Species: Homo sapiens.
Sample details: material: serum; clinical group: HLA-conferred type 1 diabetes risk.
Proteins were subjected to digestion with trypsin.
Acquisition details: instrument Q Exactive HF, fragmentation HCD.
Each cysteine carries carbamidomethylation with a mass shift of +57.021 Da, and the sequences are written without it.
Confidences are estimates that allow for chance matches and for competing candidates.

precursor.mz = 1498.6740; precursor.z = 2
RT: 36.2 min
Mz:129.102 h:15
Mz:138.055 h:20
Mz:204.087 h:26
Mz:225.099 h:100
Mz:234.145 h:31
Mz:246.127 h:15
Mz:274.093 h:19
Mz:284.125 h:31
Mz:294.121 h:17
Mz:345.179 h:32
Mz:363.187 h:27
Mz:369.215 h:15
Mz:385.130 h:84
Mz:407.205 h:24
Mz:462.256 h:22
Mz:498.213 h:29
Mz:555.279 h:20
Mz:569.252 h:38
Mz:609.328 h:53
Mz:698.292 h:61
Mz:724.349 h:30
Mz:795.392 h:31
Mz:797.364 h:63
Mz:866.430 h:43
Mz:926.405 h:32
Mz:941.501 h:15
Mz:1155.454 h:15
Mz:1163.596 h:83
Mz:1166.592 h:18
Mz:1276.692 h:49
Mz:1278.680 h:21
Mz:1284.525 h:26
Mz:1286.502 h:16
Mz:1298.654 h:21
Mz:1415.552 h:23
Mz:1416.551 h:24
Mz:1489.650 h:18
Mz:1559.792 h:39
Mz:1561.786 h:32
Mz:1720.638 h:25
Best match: SHCIAEVENDEMPADLPSLAADFVESK with a sodium ion in place of a proton (+21.982 Da); the site is not settled, probable, 90%
Identified fragments: 129.10: y_1-H2O, 225.10: b_2, 234.15: y_2, 345.18: y_3-H2O, 363.19: y_3, 369.22: int(PSLA), 385.13: b_3, 462.26: y_4, 498.21: b_4, 555.28: int(PSLAAD), 569.25: b_5, 609.33: y_5, 698.29: b_6, 724.35: y_6, 795.39: y_7, 797.36: b_7, 866.43: y_8, 926.41: b_8, 1163.60: y_11, 1276.69: y_12, 1284.53: b_11, 1415.55: b_12, 1416.55: b_12 isotope, 1489.65: precursor-H2O++, 1720.64: b_15